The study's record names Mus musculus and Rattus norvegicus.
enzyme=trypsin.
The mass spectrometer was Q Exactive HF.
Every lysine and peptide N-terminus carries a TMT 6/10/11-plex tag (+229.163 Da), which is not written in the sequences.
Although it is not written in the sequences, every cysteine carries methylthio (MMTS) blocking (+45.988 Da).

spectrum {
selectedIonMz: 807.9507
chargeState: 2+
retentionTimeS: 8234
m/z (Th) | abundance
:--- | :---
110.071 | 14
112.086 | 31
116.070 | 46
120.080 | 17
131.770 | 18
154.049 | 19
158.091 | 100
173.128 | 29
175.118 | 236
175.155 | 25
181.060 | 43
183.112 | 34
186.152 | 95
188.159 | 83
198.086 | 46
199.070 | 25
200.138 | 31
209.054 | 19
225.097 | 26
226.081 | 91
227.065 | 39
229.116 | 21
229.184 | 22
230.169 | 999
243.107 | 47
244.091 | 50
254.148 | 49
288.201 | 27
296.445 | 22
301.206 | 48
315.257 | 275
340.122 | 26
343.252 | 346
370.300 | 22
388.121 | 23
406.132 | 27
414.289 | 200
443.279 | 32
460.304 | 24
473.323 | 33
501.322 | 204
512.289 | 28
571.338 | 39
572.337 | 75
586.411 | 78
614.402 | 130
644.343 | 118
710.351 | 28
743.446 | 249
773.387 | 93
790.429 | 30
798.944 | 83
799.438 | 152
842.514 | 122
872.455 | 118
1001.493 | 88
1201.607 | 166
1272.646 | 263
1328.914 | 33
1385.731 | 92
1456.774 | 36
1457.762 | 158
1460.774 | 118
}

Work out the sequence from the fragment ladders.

The neutral mass is 1613.887 Da for the 2+ precursor at m/z 807.9507.

Starting from water plus a proton (19.018), the y series reads from the C-terminus:
y1 175.118: +156.100 = R
y2 288.201: +113.083 = L/I
y? 644.343: +356.142 = a gap (residues unknown)
y? 773.387: +129.044 = E
y? 872.455: +99.068 = V
y? 1001.493: +129.038 = E
y? 1201.607: +200.114 = a gap, perhaps L/I + S, or T + V
y? 1272.646: +71.039 = A
From the last y ion to the whole peptide (MH+): 342.25 = L/I with the terminal +229.16

b series, N-terminal end first, starting from the mass of a proton (1.007):
b1 343.252: +342.245 = L/I with the terminal +229.16
b2 414.289: +71.037 = A
b3 501.322: +87.033 = S
b4 614.402: +113.080 = L/I
b5 743.446: +129.044 = E
b6 842.514: +99.068 = V

Combined: LASLEVE<356.142>LR. These steps give only the mass of each gap. L is written for L/I.

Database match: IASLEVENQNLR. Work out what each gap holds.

NQN weighs 356.144, for the gap of 356.142.
Calculated mass 1613.894 Da; observed 1613.887 Da.

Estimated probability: 0.99
Annotation:
ion	m/z
imm R-NH3	112.086
y1-NH3	158.091
y1	175.118
int EN-H2O	226.081
int EV	229.116
intact tag	230.169
int NQ	243.107
int EN	244.091
y2	288.201
a1	315.257
b1	343.252
b2	414.289
a3	473.323
b3	501.322
y4-H2O	512.289
a4	586.411
b4	614.402
y5	644.343
b5	743.446
y6	773.387
p-H2O^2	798.944
p-NH3^2	799.438
b6	842.514
y7	872.455
y8	1001.493
y10	1201.607
y11	1272.646